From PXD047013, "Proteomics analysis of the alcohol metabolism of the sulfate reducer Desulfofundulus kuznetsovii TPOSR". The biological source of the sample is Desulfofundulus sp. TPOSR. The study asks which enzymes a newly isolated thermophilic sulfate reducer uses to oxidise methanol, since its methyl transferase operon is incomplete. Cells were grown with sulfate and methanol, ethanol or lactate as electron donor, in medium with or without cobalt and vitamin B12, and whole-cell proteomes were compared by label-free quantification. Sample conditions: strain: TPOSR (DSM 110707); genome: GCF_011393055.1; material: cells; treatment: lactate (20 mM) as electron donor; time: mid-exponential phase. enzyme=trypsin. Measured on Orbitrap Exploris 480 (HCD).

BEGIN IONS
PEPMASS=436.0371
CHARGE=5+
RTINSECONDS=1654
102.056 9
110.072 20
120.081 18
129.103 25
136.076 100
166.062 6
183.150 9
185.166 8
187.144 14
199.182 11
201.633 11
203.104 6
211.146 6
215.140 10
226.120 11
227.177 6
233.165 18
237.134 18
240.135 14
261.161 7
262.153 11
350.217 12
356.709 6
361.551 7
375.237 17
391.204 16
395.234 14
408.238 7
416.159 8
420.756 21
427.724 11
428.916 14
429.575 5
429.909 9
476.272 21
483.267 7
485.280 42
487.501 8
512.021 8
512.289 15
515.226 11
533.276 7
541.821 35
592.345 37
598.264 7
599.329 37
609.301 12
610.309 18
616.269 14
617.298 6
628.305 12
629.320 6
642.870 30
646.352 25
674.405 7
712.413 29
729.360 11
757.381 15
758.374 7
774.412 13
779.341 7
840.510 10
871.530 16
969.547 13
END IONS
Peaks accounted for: 136.076: immonium Y, 485.280: y8^2, 599.329: y5, 592.345: y10^2, 541.821: y9^2, 642.870: y11^2, 712.413: y6, 420.756: y7^2, 476.272: y8-H2O^2, 110.072: immonium H, 237.134: internal-VH, 610.309: b5-H2O, 375.237: y3, 512.289: y4, 428.916: y11^3, 187.144: internal-TI-CO, 395.234: y10^3, 969.547: y8, 350.217: b3, 628.305: b5, 262.153: y2, 729.360: b6, 515.226: internal-VHYD, 840.510: y7, 215.140: internal-TI, 102.056: immonium E, 416.159: internal-HYD, 185.166: a2, 361.551: y9^3, 483.267: y12^3, 203.104: internal-TT, 356.709: y6^2
Possible peptides:
  LVHYDTYTTIEKISHLSR (confidence 0.99)
Explained intensity: 64%
Bonds covered: 13 of 17
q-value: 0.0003
Protein: DRTGG domain-containing protein (SAMN02745219_01242, A0A1M6EMC6)
Protein positions: 301-318
Measured neutral mass: 2175.149 Da
Termini: one end was not made by the enzyme
Residues whose order the peaks leave open: L1-H3, Y4-D5, S17-R18